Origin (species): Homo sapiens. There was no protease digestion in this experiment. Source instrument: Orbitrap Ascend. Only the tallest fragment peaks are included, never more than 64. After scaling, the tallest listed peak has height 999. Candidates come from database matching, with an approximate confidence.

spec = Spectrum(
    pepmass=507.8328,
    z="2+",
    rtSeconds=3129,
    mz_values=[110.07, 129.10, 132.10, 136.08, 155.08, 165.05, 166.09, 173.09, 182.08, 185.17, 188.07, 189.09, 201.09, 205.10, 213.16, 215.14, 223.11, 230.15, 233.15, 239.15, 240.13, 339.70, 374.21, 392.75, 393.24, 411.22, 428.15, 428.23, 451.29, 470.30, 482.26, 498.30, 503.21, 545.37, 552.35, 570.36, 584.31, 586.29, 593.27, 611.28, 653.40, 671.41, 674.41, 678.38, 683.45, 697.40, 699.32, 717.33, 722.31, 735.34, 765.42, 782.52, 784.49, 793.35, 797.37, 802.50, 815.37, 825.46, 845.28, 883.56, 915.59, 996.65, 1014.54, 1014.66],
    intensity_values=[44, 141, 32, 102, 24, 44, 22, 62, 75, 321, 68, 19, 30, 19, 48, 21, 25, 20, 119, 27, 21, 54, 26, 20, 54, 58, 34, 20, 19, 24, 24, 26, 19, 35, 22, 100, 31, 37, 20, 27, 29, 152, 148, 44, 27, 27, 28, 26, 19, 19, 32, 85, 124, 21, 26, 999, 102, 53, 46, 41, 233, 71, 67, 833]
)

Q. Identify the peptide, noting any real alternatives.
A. VIKEKALTL
Posterior probability: 0.99
Runners-up: none

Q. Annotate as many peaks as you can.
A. 132.10 = y(1), 185.17 = a(2), 213.16 = b(2), 215.14 = y(2)-H2O, 233.15 = y(2), 392.75 = y(7)-H2O++, 393.24 = y(7)-NH3++, 470.30 = b(4), 545.37 = y(5), 674.41 = y(6), 782.52 = b(7), 784.49 = y(7)-H2O, 802.50 = y(7), 883.56 = b(8), 915.59 = y(8), 1014.66 = precursor

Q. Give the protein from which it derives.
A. Ubiquitin carboxyl-terminal hydrolase 9X (USP9X, Q93008), residues 420 to 428 (other genes whose proteins hold it: 1).

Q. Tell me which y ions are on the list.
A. y1, y2, y5, y6, y7 and y8.

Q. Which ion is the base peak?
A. The signal at m/z 802.50 is annotated y(7): the last 7 residues (KEKALTL), charge 1+.

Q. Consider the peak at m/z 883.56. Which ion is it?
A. The ion at m/z 883.56 is b(8), corresponding to the first 8 residues (VIKEKALT), charge 1+.